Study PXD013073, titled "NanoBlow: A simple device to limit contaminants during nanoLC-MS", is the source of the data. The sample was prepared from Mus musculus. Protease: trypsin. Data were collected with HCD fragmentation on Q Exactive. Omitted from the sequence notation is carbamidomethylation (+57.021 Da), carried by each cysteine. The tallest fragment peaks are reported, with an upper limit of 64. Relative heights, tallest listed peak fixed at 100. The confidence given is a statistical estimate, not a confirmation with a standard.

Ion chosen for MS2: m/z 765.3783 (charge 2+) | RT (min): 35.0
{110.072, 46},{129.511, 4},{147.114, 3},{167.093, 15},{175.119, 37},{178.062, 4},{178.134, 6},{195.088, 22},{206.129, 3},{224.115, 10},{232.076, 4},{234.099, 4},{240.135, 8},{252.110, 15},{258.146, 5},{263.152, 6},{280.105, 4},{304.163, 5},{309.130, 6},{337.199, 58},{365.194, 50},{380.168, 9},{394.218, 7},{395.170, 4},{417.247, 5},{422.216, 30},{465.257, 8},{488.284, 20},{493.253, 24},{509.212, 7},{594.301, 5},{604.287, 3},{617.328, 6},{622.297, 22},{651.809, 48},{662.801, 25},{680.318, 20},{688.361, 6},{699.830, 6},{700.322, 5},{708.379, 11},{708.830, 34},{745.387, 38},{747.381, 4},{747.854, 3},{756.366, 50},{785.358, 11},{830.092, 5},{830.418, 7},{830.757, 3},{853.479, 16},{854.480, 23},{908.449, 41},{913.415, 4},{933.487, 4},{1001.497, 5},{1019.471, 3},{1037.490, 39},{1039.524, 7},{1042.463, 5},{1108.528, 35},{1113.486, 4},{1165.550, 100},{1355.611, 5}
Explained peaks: 175.119 (y1), 304.163 (y2), 417.247 (y3), 488.284 (y4), 617.328 (y5), 688.361 (y6), 745.387 (y7), 908.449 (y8), 1037.490 (y9), 1108.528 (y10), 1165.550 (y11), 651.809 (y12++), 680.318 (y13++), 708.830 (y14++), 365.194 (b4), 422.216 (b5), 493.253 (b6), 622.297 (b7), 785.358 (b8), 913.415 (b10), 1042.463 (b11), 1113.486 (b12), 1355.611 (b14), 1019.471 (y9-H2O), 699.830 (y14-H2O++), 700.322 (y14-NH3++), 604.287 (b7-H2O), 337.199 (a4), 394.218 (a5), 465.257 (a6), 594.301 (a7), 756.366 (p-H2O++), 167.093 (internal-GH-CO), 195.088 (internal-GH), 252.110 (internal-GGH), 309.130 (internal-GGHG), 395.170 (internal-HGAE), 110.072 (immonium H)
Top candidate: IGGHGAEYGAEALER, 99%
Elemental formula: C65H100N20O23; Error: +9.8 ppm; Explained intensity: 82%; Precursor neutral mass: 1528.742 Da; Residues the ladder does not order: none